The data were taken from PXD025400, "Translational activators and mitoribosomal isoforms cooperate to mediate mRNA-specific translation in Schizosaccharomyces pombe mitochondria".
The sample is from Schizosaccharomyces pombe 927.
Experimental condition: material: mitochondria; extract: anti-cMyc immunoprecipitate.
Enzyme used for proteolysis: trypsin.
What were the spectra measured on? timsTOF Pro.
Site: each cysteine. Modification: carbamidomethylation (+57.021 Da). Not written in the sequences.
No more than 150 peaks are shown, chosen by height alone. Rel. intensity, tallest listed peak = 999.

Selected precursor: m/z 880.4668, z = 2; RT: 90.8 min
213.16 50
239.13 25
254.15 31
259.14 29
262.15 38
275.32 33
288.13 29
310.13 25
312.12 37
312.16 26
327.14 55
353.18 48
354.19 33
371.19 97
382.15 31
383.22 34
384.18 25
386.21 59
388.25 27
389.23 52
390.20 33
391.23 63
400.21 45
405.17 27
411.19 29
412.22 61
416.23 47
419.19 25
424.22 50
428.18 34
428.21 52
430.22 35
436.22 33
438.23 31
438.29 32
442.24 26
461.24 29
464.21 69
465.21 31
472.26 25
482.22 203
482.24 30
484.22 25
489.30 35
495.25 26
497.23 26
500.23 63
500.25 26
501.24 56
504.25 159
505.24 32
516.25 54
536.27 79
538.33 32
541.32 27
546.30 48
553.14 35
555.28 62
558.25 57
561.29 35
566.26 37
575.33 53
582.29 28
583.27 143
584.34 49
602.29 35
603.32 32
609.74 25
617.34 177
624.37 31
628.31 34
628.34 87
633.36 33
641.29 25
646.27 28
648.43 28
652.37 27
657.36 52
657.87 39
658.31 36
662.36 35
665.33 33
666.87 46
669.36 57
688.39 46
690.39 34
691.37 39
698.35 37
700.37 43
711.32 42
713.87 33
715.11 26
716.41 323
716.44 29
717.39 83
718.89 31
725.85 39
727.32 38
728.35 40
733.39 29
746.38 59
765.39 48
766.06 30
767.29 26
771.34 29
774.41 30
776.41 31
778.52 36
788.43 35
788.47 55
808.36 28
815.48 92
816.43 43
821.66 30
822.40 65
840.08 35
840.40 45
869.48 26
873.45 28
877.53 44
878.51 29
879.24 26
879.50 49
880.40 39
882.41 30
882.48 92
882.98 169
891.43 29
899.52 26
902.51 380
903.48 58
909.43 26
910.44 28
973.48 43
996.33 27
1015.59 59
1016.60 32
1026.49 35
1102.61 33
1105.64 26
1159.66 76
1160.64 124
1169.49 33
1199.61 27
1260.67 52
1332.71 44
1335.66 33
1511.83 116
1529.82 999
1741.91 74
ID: ETPTATGSLSVVINAGSR - firm, 99%
Modifications: none; Formula: C73H126N22O28; Mass error: +4.5 ppm; Matched intensity: 40%; Bond coverage: 11 of 17; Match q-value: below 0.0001; Observed mass: 1758.919 Da; Residues whose order the peaks leave open: E1-T2, P3-A5, N14-G16, S17-R18
Ion assignments: 262.15 is y2+, 504.25 is y5+, 617.34 is y6+, 716.41 is y7+, 815.48 is y8+, 902.51 is y9+, 1015.59 is y10+, 1102.61 is y11+, 1159.66 is y12+, 1260.67 is y13+, 1529.82 is y16+, 500.23 is b5+, 658.31 is b7+, 657.36 is y14-H2O++, 1511.83 is y16-H2O+, 310.13 is b3-H2O+, 411.19 is b4-H2O+, 482.22 is b5-H2O+, 583.27 is b6-H2O+, 727.32 is b8-H2O+, 840.40 is b9-H2O+, 1026.49 is b11-H2O+, 213.16 is internal-VI, 371.19 is internal-TPTA, 657.87 is y14-H2O++ M+1, 1016.60 is y10+ M+1